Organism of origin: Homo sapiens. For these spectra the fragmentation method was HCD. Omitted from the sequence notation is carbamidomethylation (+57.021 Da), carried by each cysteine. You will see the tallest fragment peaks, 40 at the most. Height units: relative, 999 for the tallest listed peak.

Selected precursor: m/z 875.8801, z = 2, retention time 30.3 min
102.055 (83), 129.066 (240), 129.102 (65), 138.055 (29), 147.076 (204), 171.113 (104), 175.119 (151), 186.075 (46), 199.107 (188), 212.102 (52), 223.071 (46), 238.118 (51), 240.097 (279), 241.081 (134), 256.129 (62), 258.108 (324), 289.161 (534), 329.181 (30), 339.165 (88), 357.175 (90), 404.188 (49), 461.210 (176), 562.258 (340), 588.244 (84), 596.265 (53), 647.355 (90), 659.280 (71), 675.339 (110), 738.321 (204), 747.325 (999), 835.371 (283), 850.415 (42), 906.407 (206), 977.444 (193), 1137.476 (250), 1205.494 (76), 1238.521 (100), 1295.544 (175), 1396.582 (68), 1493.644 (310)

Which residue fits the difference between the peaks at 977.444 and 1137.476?
The residue mass of cysteine (C) with carbamidomethylation is 160.031, which matches the gap of 160.032.

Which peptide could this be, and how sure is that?
- EQPTGTCAACITGDNR (99%)

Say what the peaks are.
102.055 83 a1
129.066 240 unassigned
129.102 65 unassigned
138.055 29 unassigned
147.076 204 unassigned
171.113 104 internal PT-CO
175.119 151 y1
186.075 46 unassigned
199.107 188 internal PT
212.102 52 unassigned
223.071 46 unassigned
238.118 51 internal PTG-H2O
240.097 279 b2-H2O
241.081 134 b2-NH3
256.129 62 internal PTG
258.108 324 b2
289.161 534 y2
329.181 30 unassigned
339.165 88 unassigned
357.175 90 internal PTGT
404.188 49 y3
461.210 176 y4
562.258 340 y5
588.244 84 internal PTGTCA
596.265 53 b6-H2O
647.355 90 unassigned
659.280 71 unassigned
675.339 110 y6
738.321 204 y14-H2O++
747.325 999 y14++
835.371 283 y7
850.415 42 unassigned
906.407 206 y8
977.444 193 y9
1137.476 250 y10
1205.494 76 unassigned
1238.521 100 y11
1295.544 175 y12
1396.582 68 y13
1493.644 310 y14

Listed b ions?
b2.

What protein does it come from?
Adenosine kinase (ADK, P55263), residues 134 to 149.

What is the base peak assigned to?
The identity of the m/z 747.325 peak is y14++: the last 14 residues (PTGTCAACITGDNR), charge 2+.